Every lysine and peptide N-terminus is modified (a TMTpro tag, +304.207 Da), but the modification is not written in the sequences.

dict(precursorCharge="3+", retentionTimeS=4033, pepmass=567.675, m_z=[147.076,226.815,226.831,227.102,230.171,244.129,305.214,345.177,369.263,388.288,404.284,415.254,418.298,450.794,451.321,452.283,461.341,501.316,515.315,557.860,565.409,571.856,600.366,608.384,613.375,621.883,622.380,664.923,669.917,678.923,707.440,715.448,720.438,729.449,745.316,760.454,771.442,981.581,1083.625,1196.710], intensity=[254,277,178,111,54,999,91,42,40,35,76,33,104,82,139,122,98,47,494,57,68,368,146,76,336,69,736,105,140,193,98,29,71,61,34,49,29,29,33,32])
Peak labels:
| m/z | ion |
|---|---|
| 147.076 | y1 +Q |
| 244.129 | y2 +P |
| 345.177 | y3 +T |
| 369.263 | b1(2+) +K |
| 450.794 | b2(2+) +Y |
| 515.315 | b3(2+) +E |
| 571.856 | b4(2+) +L |
| 622.380 | b5(2+) +T |
| 678.923 | b6(2+) +L |
| 729.449 | b7(2+) +T |
| 227.102 | y2-NH3 |
| 613.375 | b5-H2O(2+) |
| 669.917 | b6-H2O(2+) |
| 720.438 | b7-H2O(2+) |
| 305.214 | tag ion |
Putative IDs:
- KYELTLTPQ 0.99
Elemental formula: C66[13C]14H131N13[15N]4O22 | Protein match: Penicillin G acylase (Bd2313, Q6MKS0) | Position in protein: 735-743 | Neutral mass: 1700.003 Da

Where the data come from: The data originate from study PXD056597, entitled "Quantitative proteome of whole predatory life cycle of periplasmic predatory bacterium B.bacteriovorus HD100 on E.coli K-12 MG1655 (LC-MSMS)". Organism of origin: Bdellovibrio bacteriovorus HD100. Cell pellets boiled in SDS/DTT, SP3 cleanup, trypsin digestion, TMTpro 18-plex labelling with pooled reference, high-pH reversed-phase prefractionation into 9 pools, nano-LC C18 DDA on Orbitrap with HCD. The sample: strain: HD100 and K-12 MG1655; material: cell pellet; genotype: wild type; medium: Ca/HEPES buffer. Protease for the digest: trypsin. MS/MS acquired on Orbitrap Fusion Lumos.